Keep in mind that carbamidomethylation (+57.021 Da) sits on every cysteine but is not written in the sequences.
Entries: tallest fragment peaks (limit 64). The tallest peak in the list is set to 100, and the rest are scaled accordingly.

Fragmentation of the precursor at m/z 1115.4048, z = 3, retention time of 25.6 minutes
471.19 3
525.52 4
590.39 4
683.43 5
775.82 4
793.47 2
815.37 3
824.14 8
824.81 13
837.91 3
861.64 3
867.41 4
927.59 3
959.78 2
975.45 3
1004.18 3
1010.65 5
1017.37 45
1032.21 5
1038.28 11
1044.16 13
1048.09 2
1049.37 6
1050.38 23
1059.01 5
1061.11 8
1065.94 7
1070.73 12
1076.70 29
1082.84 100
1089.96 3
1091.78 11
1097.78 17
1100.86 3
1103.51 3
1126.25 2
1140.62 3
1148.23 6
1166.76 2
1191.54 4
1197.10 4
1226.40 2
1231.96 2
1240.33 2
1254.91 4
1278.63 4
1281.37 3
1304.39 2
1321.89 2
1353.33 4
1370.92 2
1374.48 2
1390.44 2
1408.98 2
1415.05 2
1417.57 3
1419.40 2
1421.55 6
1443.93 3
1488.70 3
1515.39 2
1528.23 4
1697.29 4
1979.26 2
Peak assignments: 1082.84 [p-H3PO4(3+)], 1017.37 [y18-H3PO4(2+)], 1076.70 [y30-H2O(3+)], 1050.38 [y9], 824.81 [y14(2+)], 1061.11 [y19-H3PO4(2+)], 683.43 [y12(2+)], 1197.10 [y21(2+)], 590.39 [y10(2+)], 1191.54 [y22-H3PO4(2+)], 1278.63 [y24-H3PO4(2+)], 1100.86 [y19-H2O(2+)], 1443.93 [b27-H2O(2+)], 1321.89 [y25-H3PO4(2+)], 1126.25 [b12], 1240.33 [y22(2+)]
Sequence: VTNDSSSSSSSSSS[Phospho]DSDS[Phospho]DGEEHDSDRAPPR
ID confidence: low
Also possible: VTNDSSSSSSSSSSDS[Phospho]DS[Phospho]DGEEHDSDRAPPR [very low]; VTNDSSSSSSSSS[Phospho]SDSDS[Phospho]DGEEHDSDRAPPR [very low]

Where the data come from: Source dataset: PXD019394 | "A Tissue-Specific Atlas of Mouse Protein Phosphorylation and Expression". The material is from Mus musculus. Recorded for this sample: run type: fraction series; material: testis; extract: phosphopeptides, SCX-IMAC enrichment; fraction: 10. The protease here was trypsin. Acquisition details: instrument LTQ Orbitrap, fragmentation CID. Fragment tolerance: 0.5 m/z.